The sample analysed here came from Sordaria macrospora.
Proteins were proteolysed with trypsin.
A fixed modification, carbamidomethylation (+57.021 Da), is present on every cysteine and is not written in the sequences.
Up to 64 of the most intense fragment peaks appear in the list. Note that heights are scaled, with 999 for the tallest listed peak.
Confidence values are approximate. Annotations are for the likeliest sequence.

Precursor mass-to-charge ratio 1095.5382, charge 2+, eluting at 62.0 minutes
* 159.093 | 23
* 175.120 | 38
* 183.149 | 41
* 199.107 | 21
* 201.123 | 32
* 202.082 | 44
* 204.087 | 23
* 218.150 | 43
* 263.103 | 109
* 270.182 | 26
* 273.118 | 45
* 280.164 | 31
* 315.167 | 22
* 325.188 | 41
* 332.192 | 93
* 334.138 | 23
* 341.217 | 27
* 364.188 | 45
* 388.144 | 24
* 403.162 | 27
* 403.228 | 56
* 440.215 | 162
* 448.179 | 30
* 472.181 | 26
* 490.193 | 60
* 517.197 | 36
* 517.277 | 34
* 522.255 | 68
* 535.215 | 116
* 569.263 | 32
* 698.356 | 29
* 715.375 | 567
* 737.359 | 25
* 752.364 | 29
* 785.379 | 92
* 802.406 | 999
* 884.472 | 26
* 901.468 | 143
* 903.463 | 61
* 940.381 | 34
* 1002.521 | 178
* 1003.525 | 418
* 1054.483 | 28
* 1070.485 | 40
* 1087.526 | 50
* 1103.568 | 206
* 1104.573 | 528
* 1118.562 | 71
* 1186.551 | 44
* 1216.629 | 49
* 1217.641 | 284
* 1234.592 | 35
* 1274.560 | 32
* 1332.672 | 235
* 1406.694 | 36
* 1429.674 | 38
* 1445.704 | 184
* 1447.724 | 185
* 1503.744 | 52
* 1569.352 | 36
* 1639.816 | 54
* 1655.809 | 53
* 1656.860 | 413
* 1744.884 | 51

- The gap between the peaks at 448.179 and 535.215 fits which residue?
  The separation is 87.036, consistent with serine (S) at residue mass 87.032.

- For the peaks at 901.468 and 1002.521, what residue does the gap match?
  The distance between the peaks is 101.053, which fits the residue mass of threonine (T), 101.048.

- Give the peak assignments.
  218.150  y(2) +AK
332.192  y(3) +N
403.228  y(4) +A
517.277  y(5) +N
715.375  y(7) +PT
802.406  y(8) +S
901.468  y(9) +V
1002.521  y(10) +T
1103.568  y(11) +T
1216.629  y(12) +L
1445.704  y(14) +ND
263.103  b(2) +FD
334.138  b(3) +A
448.179  b(4) +N
535.215  b(5) +S
1087.526  b(10)
201.123  y(2)-NH3
315.167  y(3)-NH3
698.356  y(7)-NH3
785.379  y(8)-NH3
517.197  b(5)-H2O
1070.485  b(10)-NH3
1655.809  b(16)-H2O
199.107  internal PT
202.082  internal NS
273.118  internal ANS
325.188  internal PIN
388.144  internal DANS
440.215  internal PIND
569.263  internal PTNANA

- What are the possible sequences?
  1. FDANSPINDLTTVSPTNANAK	0.99

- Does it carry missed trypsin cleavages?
  Missed sites: 0.

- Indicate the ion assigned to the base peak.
  m/z 802.406 = y(8); the last 8 residues (SPTNANAK), charge 1+.

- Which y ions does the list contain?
  y2, y3, y4, y5, y7, y8, y9, y10, y11, y12 and y14.

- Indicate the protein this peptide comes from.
  Uncharacterized protein (SMACR_08998, A0A8S9A0Z3), residues 108 to 128.